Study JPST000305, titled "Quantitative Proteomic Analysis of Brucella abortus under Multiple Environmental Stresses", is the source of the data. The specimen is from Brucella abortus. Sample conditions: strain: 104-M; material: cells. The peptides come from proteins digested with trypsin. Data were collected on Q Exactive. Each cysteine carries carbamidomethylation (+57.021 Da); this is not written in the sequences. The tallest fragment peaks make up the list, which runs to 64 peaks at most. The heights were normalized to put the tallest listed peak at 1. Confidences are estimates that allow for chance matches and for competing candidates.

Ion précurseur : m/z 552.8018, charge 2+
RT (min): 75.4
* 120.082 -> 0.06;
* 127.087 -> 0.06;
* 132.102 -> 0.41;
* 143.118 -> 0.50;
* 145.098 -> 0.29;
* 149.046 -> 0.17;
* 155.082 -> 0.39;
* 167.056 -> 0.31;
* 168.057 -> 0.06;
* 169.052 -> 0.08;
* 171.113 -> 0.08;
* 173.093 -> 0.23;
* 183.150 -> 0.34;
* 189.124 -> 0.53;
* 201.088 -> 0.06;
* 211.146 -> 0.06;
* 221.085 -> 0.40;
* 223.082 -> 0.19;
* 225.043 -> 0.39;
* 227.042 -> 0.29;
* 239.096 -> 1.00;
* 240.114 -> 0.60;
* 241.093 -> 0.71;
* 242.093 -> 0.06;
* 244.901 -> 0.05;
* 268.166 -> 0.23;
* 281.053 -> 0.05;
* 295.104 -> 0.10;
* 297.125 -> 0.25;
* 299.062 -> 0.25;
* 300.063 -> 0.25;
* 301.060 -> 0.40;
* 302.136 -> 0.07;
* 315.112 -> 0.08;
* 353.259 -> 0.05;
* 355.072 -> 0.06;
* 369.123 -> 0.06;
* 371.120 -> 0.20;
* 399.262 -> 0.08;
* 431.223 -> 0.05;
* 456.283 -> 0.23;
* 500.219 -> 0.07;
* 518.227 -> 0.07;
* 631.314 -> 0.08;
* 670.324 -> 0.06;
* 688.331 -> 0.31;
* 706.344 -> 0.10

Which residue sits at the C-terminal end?
It is leucine or isoleucine (L/I).

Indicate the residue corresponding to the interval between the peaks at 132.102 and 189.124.
A difference of 57.022 is observed; it matches glycine (G), residue mass 57.021.

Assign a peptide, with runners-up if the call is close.
TAESFLGPIGL (99%)

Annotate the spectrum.
120.082 [imm. F]; 132.102 [y_1]; 145.098 [a_2]; 155.082 [b_2-H2O]; 171.113 [y_2-H2O]; 173.093 [b_2]; 189.124 [y_2]; 268.166 [LGP internal]; 302.136 [b_3]; 399.262 [y_4]; 456.283 [y_5]; 518.227 [b_5-H2O]; 631.314 [b_6-H2O]; 688.331 [b_7-H2O]; 706.344 [b_7]

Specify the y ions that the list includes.
y1, y2, y4 and y5.

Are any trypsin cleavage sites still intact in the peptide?
No.